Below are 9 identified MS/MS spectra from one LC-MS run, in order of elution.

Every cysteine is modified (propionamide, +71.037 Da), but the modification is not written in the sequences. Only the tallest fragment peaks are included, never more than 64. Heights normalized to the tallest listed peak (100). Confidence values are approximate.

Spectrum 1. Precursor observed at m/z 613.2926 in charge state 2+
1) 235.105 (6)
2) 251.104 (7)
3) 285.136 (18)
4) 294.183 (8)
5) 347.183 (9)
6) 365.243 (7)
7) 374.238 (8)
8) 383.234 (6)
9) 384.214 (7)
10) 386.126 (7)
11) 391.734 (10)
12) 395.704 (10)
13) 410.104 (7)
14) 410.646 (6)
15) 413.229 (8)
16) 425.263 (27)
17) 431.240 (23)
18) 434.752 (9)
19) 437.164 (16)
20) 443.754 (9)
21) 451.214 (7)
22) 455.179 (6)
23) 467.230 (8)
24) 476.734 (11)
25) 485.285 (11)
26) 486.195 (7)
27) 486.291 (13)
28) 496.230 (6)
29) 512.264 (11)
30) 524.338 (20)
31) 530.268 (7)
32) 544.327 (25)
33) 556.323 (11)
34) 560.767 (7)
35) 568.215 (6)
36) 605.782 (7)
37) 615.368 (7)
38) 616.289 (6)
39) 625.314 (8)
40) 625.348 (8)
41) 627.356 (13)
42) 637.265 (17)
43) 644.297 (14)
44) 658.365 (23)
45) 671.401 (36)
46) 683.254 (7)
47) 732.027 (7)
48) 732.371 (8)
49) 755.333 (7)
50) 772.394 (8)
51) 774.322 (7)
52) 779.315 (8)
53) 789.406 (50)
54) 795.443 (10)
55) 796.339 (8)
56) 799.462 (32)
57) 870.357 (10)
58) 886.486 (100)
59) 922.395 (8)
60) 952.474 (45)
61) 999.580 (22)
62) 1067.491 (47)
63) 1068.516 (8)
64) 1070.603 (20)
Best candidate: SADYMNLHFK
Estimated probability: 99%
Backbone bonds with an ion: 7 of 9 | Measured neutral mass: 1224.571 Da
Fragment matches: 789.406 is y6 | 1067.491 is y8 | 952.474 is y7 | 544.327 is y4 | 658.365 is y5 | 431.240 is y3 | 437.164 is b4 | 476.734 is y7²⁺ | 512.264 is int(NLHF) | 294.183 is y2 | 413.229 is y3-H2O | 772.394 is y6-NH3 | 560.767 is y9-H2O²⁺ | 496.230 is int(MNLH) | 568.215 is b5

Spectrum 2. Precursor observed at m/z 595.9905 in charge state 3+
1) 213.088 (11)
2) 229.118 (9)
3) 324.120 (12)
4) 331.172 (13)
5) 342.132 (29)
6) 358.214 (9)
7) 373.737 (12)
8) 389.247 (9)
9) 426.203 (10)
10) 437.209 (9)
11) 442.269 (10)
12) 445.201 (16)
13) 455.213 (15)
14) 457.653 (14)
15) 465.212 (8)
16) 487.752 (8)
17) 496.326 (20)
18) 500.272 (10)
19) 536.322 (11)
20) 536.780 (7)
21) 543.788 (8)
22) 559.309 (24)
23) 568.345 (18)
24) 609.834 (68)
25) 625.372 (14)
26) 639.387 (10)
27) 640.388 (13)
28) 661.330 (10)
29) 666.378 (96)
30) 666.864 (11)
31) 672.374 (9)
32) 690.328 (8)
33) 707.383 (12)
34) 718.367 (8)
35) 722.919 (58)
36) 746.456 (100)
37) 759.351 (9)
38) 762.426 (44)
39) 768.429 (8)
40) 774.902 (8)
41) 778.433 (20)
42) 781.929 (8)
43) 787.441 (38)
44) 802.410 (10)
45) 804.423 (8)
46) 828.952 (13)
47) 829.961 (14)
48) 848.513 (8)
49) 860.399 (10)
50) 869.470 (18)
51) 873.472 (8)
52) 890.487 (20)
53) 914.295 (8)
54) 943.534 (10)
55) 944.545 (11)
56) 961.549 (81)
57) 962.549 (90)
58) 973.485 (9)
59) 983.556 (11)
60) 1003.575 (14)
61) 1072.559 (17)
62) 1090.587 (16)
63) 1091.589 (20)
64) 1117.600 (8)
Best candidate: [Gln->pyro-Glu]-QTELIQKDMDITLVR
Estimated probability: 90%
Backbone bonds with an ion: 5 of 14 | Organism: Homo sapiens | Measured neutral mass: 1784.950 Da
Fragment matches: 666.378 is y11²⁺ | 609.834 is y10²⁺ | 722.919 is y12²⁺ | 787.441 is y13²⁺ | 342.132 is b3 | 1091.589 is y9 iso1 | 778.433 is y13-H2O²⁺ | 1090.587 is y9 | 455.213 is b4 | 828.952 is y14-H2O²⁺ | 324.120 is b3-H2O | 213.088 is b2 | 437.209 is b4-H2O

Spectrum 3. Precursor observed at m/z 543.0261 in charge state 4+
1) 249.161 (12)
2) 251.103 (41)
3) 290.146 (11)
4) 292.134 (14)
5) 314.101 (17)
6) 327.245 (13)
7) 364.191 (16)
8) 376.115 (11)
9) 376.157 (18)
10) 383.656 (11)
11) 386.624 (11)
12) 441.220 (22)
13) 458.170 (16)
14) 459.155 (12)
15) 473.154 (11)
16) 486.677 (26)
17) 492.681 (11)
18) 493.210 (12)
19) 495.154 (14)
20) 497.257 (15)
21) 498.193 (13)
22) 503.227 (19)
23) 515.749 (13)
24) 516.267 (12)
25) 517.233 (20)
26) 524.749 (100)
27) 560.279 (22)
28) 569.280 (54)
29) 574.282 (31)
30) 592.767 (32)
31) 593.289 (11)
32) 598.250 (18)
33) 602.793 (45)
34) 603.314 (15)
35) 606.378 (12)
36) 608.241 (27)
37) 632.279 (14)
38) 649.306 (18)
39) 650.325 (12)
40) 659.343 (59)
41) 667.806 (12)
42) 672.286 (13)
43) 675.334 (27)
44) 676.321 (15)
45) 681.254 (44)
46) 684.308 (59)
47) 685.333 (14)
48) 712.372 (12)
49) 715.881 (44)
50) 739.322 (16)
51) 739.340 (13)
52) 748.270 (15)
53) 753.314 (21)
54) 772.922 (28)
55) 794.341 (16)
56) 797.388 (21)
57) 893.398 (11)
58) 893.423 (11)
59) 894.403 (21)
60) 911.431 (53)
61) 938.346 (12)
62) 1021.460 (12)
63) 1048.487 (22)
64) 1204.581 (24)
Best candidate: IM[Oxidation]DYSLLLGVHNIDQHER
Estimated probability: 99%
Backbone bonds with an ion: 11 of 17 | Organism: Homo sapiens | Measured neutral mass: 2168.075 Da
Fragment matches: 524.749 is y8²⁺ | 659.343 is y11²⁺ | 684.308 is y5 | 569.280 is y4 | 911.431 is y7 | 602.793 is y10²⁺ | 715.881 is y12²⁺ | 251.103 is int(YS) | 574.282 is y9²⁺ | 608.241 is b5-H2O | 675.334 is b6-CH4SO | 1204.581 is y10 | 441.220 is y3 | 1048.487 is y8 | 894.403 is y7-NH3 | 797.388 is y6 | 376.157 is b3 | 739.340 is b6 | 515.749 is y8-H2O²⁺ | 650.325 is y11-H2O²⁺ | 893.423 is y7-H2O

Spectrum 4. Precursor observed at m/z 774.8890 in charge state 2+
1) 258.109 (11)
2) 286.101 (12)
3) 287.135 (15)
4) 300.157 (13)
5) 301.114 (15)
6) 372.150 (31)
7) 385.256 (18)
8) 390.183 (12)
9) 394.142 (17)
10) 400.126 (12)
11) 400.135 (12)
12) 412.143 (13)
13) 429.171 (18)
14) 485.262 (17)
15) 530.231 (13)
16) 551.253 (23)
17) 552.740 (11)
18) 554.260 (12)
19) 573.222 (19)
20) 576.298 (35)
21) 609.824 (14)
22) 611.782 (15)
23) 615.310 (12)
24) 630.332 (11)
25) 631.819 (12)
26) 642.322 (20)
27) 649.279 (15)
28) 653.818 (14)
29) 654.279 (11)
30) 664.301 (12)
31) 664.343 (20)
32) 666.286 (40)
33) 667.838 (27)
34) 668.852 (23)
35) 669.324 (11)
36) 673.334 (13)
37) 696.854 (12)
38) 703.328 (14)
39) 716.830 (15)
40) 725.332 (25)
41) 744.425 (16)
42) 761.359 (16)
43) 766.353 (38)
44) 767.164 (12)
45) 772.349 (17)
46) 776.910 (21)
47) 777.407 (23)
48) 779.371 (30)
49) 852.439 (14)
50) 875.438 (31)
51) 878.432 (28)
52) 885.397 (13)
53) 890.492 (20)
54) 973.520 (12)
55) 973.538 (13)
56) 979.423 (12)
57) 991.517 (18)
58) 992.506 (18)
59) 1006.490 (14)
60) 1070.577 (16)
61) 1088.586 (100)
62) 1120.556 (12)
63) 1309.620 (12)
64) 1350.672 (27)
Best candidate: AQSCPTFLCALPR
Estimated probability: 90%
Backbone bonds with an ion: 5 of 12 | Organism: Homo sapiens | Measured neutral mass: 1547.763 Da
Fragment matches: 1088.586 is y9 | 890.492 is y7 | 385.256 is y3 | 1070.577 is y9-H2O | 287.135 is b3 | 631.819 is y10²⁺ | 973.520 is y8-H2O | 630.332 is y5

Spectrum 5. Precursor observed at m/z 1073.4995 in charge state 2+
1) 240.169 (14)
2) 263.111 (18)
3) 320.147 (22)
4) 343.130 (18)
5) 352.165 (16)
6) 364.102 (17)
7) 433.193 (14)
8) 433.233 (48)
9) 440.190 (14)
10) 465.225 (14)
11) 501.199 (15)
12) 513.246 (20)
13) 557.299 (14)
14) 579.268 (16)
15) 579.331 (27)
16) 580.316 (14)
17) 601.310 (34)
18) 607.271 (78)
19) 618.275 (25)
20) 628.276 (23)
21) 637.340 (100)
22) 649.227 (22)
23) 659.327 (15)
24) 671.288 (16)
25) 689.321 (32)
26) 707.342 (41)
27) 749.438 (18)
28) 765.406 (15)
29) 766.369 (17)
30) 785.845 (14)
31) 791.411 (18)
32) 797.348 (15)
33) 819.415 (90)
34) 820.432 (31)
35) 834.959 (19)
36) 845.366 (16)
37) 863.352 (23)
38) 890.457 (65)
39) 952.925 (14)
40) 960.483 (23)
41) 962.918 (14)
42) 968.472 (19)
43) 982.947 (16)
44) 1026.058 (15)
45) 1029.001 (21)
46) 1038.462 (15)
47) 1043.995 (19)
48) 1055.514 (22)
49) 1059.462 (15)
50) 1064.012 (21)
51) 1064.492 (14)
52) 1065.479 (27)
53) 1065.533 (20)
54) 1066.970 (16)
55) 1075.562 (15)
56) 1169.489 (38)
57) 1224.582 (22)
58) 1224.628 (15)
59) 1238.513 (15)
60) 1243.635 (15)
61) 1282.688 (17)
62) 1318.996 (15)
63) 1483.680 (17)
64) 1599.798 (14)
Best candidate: [Gln->pyro-Glu]-QAHLCVLASNCDEPMYVK
Estimated probability: 90%
Backbone bonds with an ion: 6 of 17 | Organism: Homo sapiens | Measured neutral mass: 2144.984 Da
Fragment matches: 637.340 is y5 | 819.415 is b7 | 607.271 is b5 | 890.457 is b8 | 1169.489 is y9 | 689.321 is b6-NH3 | 766.369 is y6 | 579.268 is a5 | 1238.513 is y10-H2O | 1064.492 is prec-H2O²⁺

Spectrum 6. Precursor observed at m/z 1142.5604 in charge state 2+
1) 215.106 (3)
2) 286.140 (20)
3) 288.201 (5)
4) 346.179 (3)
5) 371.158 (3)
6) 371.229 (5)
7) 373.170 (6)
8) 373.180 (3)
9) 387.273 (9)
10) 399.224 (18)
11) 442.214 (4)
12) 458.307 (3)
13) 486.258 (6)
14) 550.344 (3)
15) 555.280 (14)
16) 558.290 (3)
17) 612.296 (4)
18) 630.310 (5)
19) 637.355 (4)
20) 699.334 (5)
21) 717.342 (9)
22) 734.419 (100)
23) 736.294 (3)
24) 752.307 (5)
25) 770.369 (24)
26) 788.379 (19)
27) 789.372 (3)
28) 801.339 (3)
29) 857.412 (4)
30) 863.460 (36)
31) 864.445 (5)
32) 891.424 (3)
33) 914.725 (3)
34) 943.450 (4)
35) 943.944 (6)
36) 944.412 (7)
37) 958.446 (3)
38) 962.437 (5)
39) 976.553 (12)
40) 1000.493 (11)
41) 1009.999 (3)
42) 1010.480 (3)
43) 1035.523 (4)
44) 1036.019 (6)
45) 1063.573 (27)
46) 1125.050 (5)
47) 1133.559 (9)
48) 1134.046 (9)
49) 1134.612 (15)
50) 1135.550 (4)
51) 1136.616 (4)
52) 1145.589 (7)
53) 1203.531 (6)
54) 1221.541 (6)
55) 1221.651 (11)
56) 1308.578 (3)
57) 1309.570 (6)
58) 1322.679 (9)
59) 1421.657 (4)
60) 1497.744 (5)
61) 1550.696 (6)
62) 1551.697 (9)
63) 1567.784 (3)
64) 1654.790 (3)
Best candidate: DVALSSGSACTSASLEPSYVLR
Estimated probability: 99%
Backbone bonds with an ion: 18 of 21 | Organism: Homo sapiens | Measured neutral mass: 2283.106 Da
Fragment matches: 734.419 is y6 | 863.460 is y7 | 1063.573 is y9 | 770.369 is b9-H2O | 286.140 is b3 | 788.379 is b9 | 399.224 is b4 | 1134.612 is y10 | 555.280 is b6-H2O | 976.553 is y8 | 1221.651 is y11 | 1551.697 is b16 iso1 | 717.342 is b8 | 1134.046 is prec-NH3²⁺ | 387.273 is y3 | 1322.679 is y12 | 1133.559 is prec-H2O²⁺ | 944.412 is b10-H2O | 1203.531 is b13-H2O | 943.944 is y18²⁺ iso1 | 1550.696 is b16 | 1036.019 is y20²⁺ iso1 | 1221.541 is b13 | 486.258 is b5 | 699.334 is b8-H2O | 962.437 is b10 | 371.229 is a4 | 288.201 is y2 | 630.310 is b7 | 637.355 is y5 | 612.296 is b7-H2O | 943.450 is y18²⁺ | 1035.523 is y20²⁺ | 1421.657 is b15 | 215.106 is b2 | 1567.784 is y14 | 1654.790 is y15 | 550.344 is y4 | 1308.578 is b14 | 891.424 is y17-NH3²⁺

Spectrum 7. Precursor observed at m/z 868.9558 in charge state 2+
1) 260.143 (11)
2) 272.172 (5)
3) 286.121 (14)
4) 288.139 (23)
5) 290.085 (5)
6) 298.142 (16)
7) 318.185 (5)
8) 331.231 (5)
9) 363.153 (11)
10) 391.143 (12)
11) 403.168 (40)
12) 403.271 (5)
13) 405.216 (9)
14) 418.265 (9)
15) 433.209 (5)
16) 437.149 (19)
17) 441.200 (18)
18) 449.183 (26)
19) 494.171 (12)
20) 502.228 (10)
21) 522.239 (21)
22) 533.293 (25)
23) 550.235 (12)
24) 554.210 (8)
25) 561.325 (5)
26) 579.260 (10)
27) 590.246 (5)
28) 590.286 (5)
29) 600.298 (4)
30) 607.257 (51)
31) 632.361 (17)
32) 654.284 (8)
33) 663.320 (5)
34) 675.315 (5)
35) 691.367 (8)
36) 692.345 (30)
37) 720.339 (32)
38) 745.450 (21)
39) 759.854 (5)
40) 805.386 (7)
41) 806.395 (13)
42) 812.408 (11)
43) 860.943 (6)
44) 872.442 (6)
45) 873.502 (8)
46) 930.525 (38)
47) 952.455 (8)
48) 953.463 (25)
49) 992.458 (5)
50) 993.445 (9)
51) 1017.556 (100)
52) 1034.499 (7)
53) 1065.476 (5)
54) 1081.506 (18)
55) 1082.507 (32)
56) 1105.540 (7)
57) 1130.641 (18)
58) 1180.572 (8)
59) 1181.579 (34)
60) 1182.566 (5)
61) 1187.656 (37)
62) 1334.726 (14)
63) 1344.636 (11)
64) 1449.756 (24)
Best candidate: LCDFGISGQLVDSIAK
Estimated probability: 99%
Backbone bonds with an ion: 13 of 15 | Organism: Homo sapiens | Measured neutral mass: 1735.897 Da
Fragment matches: 1017.556 is y10 | 607.257 is b5 | 403.168 is b3 | 930.525 is y9 | 1187.656 is y12 | 720.339 is b6 | 692.345 is a6 | 533.293 is y5 | 1449.756 is y14 | 288.139 is b2 | 745.450 is y7 | 522.239 is a4 | 437.149 is int(CDF) | 1130.641 is y11 | 632.361 is y6 | 1334.726 is y13 | 494.171 is int(CDFG) | 550.235 is b4 | 260.143 is a2 | 812.408 is y15²⁺ | 579.260 is a5 | 405.216 is int(FGIS) | 418.265 is y4 | 873.502 is y8 | 1105.540 is b10 | 433.209 is int(DFGI) | 992.458 is b9 | 331.231 is y3

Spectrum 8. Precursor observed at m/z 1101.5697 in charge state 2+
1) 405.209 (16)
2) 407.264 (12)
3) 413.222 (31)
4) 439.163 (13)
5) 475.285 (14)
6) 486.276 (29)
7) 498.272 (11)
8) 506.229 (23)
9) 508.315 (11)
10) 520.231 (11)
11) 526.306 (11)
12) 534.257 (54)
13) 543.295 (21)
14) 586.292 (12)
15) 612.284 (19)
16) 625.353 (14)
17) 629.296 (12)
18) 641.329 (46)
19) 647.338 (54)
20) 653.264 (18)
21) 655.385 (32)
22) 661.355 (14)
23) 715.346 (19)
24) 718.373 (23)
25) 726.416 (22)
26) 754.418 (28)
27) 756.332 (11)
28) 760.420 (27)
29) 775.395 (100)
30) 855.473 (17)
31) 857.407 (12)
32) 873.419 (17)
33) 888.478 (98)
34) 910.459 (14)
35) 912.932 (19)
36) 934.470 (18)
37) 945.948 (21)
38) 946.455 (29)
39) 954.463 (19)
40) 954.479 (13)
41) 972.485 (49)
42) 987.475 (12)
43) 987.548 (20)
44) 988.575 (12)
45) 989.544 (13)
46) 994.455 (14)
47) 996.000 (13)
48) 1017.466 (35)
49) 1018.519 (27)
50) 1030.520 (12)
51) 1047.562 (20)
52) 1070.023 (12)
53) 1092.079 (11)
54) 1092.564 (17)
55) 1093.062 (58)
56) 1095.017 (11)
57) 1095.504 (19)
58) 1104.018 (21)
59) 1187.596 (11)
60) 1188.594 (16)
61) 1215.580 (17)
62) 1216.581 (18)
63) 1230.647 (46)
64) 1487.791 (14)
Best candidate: VLVCGGDGTVGWVLGALEETR
Estimated probability: 99%
Backbone bonds with an ion: 13 of 20 | Organism: Homo sapiens | Measured neutral mass: 2201.125 Da
Fragment matches: 775.395 is y7 | 888.478 is y8 | 1093.062 is prec-NH3²⁺ | 534.257 is y4 | 647.338 is y5 | 972.485 is b10 | 1230.647 is y11 | 946.455 is y18²⁺ iso1 | 486.276 is b4 | 718.373 is y6 | 945.948 is y18²⁺ | 543.295 is b5 | 987.548 is y9 | 715.346 is b7 | 1216.581 is b12 iso1 | 1092.564 is prec-H2O²⁺ | 873.419 is b9 | 1215.580 is b12 | 1188.594 is a12 iso1 | 405.209 is y3 | 1487.791 is y14 | 954.479 is b10-H2O | 1187.596 is a12

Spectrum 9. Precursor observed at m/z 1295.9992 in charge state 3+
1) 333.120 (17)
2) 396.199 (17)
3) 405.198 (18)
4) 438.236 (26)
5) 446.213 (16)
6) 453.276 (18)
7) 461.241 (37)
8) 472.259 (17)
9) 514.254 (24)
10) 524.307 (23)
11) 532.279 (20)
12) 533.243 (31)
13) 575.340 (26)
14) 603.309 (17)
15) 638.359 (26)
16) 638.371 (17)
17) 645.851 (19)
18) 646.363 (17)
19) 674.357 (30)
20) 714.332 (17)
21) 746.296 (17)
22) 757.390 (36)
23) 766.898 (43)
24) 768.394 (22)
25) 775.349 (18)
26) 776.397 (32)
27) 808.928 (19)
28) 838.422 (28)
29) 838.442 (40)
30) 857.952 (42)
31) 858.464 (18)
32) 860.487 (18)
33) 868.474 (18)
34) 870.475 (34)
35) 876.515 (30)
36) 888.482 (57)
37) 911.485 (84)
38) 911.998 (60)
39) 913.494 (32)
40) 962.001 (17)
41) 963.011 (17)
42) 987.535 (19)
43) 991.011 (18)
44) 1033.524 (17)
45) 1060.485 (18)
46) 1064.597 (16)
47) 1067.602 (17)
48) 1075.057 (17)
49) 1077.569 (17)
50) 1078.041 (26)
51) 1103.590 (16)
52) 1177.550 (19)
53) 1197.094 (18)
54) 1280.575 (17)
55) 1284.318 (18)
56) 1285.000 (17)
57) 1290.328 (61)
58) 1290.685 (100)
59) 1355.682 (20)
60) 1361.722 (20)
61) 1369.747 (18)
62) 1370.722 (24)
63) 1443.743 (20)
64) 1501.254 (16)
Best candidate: LGDFGLATIVDGPLYTVCGTPTYVAPEIIAETGYGLK
Estimated probability: 90%
Backbone bonds with an ion: 12 of 36 | Organism: Homo sapiens | Measured neutral mass: 3884.976 Da
Fragment matches: 1290.685 is y12 | 911.485 is y17²⁺ | 1290.328 is prec-NH3³⁺ | 888.482 is b9 | 461.241 is int(PTYV) | 757.390 is b8-H2O | 870.475 is b9-H2O | 674.357 is b7 | 838.422 is y8 | 638.359 is y6 | 524.307 is int(PEIIA) | 532.279 is int(PTYVA) | 1361.722 is y13 | 1355.682 is y25-NH3²⁺ | 987.535 is b10 | 645.851 is y12²⁺ | 860.487 is a9 | 1369.747 is b14 | 333.120 is int(CGT) | 603.309 is b6 | 962.001 is y18²⁺ | 1064.597 is y10

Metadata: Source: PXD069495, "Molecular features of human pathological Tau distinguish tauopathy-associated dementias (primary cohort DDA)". The sample was obtained from Homo sapiens. Proteins were proteolysed with trypsin. MS used: timsTOF Pro.